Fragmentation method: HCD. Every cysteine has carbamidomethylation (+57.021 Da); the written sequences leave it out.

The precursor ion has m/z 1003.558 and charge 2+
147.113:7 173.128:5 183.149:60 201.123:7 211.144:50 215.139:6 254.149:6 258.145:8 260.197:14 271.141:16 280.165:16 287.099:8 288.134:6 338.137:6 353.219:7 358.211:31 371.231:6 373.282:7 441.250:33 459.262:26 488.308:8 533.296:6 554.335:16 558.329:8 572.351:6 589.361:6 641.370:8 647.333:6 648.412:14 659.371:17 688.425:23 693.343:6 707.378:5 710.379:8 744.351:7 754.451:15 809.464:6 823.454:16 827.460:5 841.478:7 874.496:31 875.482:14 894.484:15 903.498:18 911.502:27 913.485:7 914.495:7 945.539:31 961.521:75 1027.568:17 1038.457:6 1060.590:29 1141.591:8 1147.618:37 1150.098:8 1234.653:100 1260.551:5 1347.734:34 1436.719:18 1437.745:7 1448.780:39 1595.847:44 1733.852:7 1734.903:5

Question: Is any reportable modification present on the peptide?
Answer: No.

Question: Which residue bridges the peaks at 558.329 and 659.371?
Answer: The residue mass of threonine (T) is 101.048, which matches the gap of 101.042.

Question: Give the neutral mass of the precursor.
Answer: With 1.00728 as the proton mass, (m/z − 1.00728) × 2 = 2005.101 Da.

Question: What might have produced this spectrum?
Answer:
1) VTPIFTLSSVSGESLDLLK: 99%

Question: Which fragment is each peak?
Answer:
1234.653 → y12
961.521 → y9
183.149 → int. PI-CO
211.144 → int. PI
1595.847 → y15
1448.780 → y14
1147.618 → y11
1347.734 → y13
874.496 → y8
358.211 → int. PIF
1060.590 → y10
459.262 → int. TPIF
688.425 → y6
903.498 → y17++
659.371 → b6
280.165 → b3-H2O
754.451 → b7-H2O
260.197 → y2
641.370 → b6-H2O
488.308 → y4
558.329 → b5
201.123 → b2
373.282 → y3
147.113 → y1
841.478 → b8-H2O
215.139 → int. TL
173.128 → a2

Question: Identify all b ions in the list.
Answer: b2, b5 and b6.

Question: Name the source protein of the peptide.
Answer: GTP-binding protein 2 (GTPBP2, Q9BX10), residues 368 to 386.